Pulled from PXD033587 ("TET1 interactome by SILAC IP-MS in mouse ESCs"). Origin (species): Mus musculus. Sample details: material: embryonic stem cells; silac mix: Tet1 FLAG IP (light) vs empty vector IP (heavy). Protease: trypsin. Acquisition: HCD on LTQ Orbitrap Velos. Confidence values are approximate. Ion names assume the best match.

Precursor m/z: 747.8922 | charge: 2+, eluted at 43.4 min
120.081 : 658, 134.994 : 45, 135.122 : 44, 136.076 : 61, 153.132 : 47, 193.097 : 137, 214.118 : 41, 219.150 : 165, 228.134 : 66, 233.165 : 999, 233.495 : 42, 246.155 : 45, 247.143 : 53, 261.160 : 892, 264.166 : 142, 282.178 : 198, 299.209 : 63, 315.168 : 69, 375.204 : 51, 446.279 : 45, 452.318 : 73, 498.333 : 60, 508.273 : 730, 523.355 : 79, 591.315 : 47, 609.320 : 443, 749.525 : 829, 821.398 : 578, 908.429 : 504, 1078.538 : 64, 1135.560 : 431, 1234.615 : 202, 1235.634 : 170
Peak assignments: y(1) at 153.132; y(2) at 282.178; y(4) at 508.273; y(5) at 609.320; y(7) at 821.398; y(8) at 908.429; y(10) at 1078.538; y(11) at 1135.560; y(12) at 1234.615; b(2) at 261.160; y(1)-18 at 135.122; y(2)-18 at 264.166; y(5)-18 at 591.315; a(2) at 233.165; internal-VGG at 214.118; internal-FV-28 at 219.150; internal-GGL at 228.134; internal-FV at 247.143; internal-GGLS at 315.168; imm. F at 120.081
Interpretation: IFVGGLSPDTPEEK(+6), very strong, 99%
Elemental formula: C61[13C]6H105N15O23; Matched intensity: 79%; Bonds covered: 9 of 13; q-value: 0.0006; Source protein: Heterogeneous nuclear ribonucleoprotein D0 (Hnrnpd, Q60668); Protein positions: 184-197; Stretches of unproven order: I1-F2, G5-L6, P8-D9, P11-E12